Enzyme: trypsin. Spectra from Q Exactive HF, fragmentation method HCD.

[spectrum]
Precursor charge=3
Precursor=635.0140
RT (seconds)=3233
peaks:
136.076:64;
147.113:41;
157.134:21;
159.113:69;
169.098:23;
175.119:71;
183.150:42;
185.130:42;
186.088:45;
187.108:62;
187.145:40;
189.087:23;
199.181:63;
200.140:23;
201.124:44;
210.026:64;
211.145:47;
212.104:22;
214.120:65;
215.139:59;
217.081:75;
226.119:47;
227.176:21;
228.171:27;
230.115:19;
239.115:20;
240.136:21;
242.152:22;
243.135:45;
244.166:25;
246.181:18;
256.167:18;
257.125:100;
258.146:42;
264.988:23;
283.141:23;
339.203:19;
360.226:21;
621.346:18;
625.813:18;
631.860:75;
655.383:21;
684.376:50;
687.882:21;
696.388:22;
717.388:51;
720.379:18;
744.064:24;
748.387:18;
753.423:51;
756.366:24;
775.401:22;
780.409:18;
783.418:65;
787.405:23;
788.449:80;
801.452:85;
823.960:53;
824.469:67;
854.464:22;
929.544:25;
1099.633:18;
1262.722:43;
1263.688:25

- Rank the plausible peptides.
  {"AGQAALEYGLKNLDVNVK": "99%"}

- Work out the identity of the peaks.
  y1 +K 147.113, y2 +V 246.181, y3 +N 360.226, y7 801.452, y8 +K 929.544, y10 +GL 1099.633, y11 +Y 1262.722, y11^2 631.860, y12^2 +E 696.388, y14^2 +AL 788.449, y15^2 +A 823.960, b3 +AGQ 257.125, y2-H2O 228.171, b3-H2O 239.115, internal AAL 256.167, Imm-Y 136.076, y15^2 iso1 824.469

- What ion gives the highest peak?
  m/z 257.125 corresponds to b3, i.e. the first 3 residues (AGQ), charge 1+.